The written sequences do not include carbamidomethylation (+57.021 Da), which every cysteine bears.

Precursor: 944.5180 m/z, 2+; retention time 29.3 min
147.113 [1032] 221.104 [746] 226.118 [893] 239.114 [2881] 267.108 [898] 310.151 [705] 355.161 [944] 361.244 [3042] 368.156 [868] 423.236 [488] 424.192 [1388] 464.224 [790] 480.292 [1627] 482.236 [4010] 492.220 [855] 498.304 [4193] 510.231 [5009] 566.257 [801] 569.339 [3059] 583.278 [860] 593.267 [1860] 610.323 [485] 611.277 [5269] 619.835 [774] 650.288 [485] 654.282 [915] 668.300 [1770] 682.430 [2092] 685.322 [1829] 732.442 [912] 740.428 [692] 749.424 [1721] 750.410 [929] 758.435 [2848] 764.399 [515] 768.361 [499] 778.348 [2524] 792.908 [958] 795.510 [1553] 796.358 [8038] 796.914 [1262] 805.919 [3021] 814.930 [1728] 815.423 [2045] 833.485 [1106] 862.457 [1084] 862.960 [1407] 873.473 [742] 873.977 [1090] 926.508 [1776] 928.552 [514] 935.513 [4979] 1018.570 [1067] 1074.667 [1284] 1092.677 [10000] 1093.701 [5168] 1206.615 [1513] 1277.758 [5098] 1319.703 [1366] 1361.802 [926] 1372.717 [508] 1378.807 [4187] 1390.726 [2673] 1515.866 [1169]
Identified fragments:
147.113 → y1
361.244 → y3
498.304 → y4
569.339 → y5
682.430 → y6
795.510 → y7
1092.677 → y10
1277.758 → y12
1378.807 → y13
1515.866 → y14
758.435 → y14++
873.473 → y16++
510.231 → b5
611.277 → b6
668.300 → b7
796.358 → b8
1206.615 → b12
1319.703 → b13
1390.726 → b14
764.399 → b15++
814.930 → b16++
480.292 → y4-H2O
1074.667 → y10-H2O
749.424 → y14-H2O++
226.118 → b3-H2O
355.161 → b4-H2O
492.220 → b5-H2O
593.267 → b6-H2O
650.288 → b7-H2O
778.348 → b8-H2O
1372.717 → b14-H2O
805.919 → b16-H2O++
862.457 → b17-H2O++
862.960 → b17-NH3++
482.236 → a5
768.361 → a8
935.513 → prec-H2O++
221.104 → int(HT-H2O)
239.114 → int(HT)
267.108 → int(EH)
310.151 → int(AHT)
368.156 → int(TEH)
423.236 → int(LAHT)
424.192 → int(HTGQ)
873.977 → y16++ isotope
Shortlist:
  AATEHTGQPTVILAHTIK: 99%
PTMs: none; Calculated monoisotopic mass: 1887.0214 Da; Matched intensity: 81%; Protein's organism: Frankia alni

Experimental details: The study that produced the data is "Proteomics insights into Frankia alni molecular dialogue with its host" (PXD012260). The sample analysed here came from Frankia alni ACN14a. Proteomic profiling of the nitrogen-fixing actinobacterium Frankia alni ACN14a to define proteins involved in its molecular dialogue with its actinorhizal plant host. Sample conditions: strain: ACN14a. Digestion of the proteins employed trypsin. Instrument = Q Exactive.